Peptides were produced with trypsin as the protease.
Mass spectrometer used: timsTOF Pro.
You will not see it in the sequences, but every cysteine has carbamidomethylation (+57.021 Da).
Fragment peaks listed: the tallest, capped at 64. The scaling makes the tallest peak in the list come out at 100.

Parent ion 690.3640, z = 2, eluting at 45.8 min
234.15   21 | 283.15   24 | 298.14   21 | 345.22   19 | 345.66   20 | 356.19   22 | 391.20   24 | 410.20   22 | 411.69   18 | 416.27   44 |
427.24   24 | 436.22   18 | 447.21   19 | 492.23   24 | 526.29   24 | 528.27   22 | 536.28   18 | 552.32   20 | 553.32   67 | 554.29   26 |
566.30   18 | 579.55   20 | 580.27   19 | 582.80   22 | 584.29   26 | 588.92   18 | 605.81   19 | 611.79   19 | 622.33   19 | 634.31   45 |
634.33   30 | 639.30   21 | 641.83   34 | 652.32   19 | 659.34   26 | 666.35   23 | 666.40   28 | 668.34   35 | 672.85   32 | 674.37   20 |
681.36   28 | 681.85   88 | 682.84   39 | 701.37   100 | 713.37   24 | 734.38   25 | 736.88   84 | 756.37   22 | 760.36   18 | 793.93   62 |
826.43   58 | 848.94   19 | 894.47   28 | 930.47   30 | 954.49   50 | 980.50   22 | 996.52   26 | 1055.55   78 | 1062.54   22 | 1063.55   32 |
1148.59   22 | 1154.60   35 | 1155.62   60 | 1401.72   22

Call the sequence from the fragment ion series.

The neutral mass calculated from the precursor m/z 690.3640 and charge 2+ is 1378.713 Da.

From the C-terminus, the y series, with water plus one proton (19.018) as its origin:
y? 345.22: +326.20 = residues not identified by this step
y? 416.27: +71.05 = A
y? 553.32: +137.05 = H
y? 666.40: +113.08 = L/I
y? 826.43: +160.03 = C(+57.02)
y? 954.49: +128.06 = Q
y? 1055.55: +101.06 = T
y? 1154.60: +99.05 = V
How far from the last y ion to MH+? 225.12 = a gap that fits P + Q (order open)

b series from the N-terminal end, starting value H+ (1.007):
b? 554.29: +553.28 = residues not identified by this step
b? 1148.59: +594.30 = residues not identified by this step
What is left from the last b ion to MH+ less water: 213.12 = a gap that fits G + R, or N + V (order open)

b 1148.59 plus y 345.22 differs from the neutral mass plus two protons by 113.08 = L/I

Partial sequence: <225.12>VTQCLHAL<213.12>. Mass does not tell L from I, so L stands for either.

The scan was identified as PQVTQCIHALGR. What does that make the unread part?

PQ accounts for the 225.12 gap (calc. 225.111).
GR accounts for the 213.12 gap (calc. 213.123).
The peptide's calculated mass is 1378.714 Da.

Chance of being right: 99%
Interpreted peaks: 345.22 is y3, 416.27 is y4, 553.32 is y5, 666.40 is y6, 826.43 is y7, 954.49 is y8, 1055.55 is y9, 528.27 is y9^2, 1154.60 is y10, 641.83 is y11^2, 554.29 is b5, 1148.59 is b10, 536.28 is b5-H2O, 526.29 is a5, 681.36 is precursor-H2O^2, 681.85 is precursor-NH3^2